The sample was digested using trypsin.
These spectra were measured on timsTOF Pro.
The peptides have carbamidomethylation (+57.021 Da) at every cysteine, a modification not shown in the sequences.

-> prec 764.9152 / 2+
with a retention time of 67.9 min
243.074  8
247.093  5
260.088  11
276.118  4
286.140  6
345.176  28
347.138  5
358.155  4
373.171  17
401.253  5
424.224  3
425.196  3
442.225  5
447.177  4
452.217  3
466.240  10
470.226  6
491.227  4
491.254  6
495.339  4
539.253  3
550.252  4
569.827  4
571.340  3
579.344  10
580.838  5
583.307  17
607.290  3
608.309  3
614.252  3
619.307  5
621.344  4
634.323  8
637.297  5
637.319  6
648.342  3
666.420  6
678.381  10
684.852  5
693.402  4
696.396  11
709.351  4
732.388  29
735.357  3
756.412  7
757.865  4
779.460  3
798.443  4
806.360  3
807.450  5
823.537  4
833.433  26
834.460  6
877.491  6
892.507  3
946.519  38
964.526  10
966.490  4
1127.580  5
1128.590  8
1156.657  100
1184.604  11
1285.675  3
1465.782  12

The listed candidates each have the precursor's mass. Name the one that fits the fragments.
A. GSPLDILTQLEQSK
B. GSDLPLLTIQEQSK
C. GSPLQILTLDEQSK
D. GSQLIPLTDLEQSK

The answer is GSDLPLLTIQEQSK, option B.

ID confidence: secure
What each peak is: y10 = 1156.66, y8 = 946.52, y6 = 732.39, y3-NH3 = 345.18, y7 = 833.43, b4 = 373.17, b6 = 583.31, b7 = 696.40, b3 = 260.09, b7-H2O = 678.38, prec-NH3²⁺ = 756.41, b5 = 470.23, y4 = 491.25, PLLTIQ internal = 666.42, y5 = 619.31, y10-H2O²⁺ = 569.83, b5-H2O = 452.22, b9-H2O = 892.51
Likely also present: NMTGYSANLISGFR, charge 2, m/z 765.87; its peaks: b3 = 347.14, y4 = 466.24, y8 = 877.49, y9 = 964.53, y10 = 1127.58, y11 = 1184.60